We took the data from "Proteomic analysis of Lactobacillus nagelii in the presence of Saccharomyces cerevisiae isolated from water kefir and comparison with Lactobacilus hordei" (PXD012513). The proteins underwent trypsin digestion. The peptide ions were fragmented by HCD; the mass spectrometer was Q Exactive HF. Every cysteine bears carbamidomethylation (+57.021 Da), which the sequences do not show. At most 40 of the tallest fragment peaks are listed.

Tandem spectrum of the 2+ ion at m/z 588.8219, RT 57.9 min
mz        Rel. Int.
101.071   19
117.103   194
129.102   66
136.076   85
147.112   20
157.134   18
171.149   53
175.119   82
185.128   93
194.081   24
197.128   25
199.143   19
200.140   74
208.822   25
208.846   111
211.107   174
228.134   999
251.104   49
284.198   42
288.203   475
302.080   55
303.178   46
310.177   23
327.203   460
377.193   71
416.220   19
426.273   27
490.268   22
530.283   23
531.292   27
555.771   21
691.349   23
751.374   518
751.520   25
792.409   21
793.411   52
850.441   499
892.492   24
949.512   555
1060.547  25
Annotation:
- y(1) +R, 175.12
- y(2) +I, 288.20
- y(5) +GAD, 531.29
- y(7) +YG, 751.37
- y(8) +V, 850.44
- y(9) +V, 949.51
- b(2) +VQ, 228.13
- b(3) +V, 327.20
- b(4) +V, 426.27
- y(10)-17, 1060.55
- y(10)-18(2+), 530.28
- b(2)-17, 211.11
- b(3)-17, 310.18
- a(2), 200.14
- internal VV-28, 171.15
- internal VV, 199.14
- internal QVVY, 490.27
- immonium Q, 101.07
- immonium Y, 136.08
Peptide candidates:
1. VQVVYGGADIR | high, 99%
PTMs: none | Formula: C52H85N15O16 | Precursor error: -0.5 ppm | Intensity explained: 80% | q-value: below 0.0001 | Measured neutral mass: 1175.629 Da | Order not shown by the fragments: V1-Q2, Y5-G6, G7-D9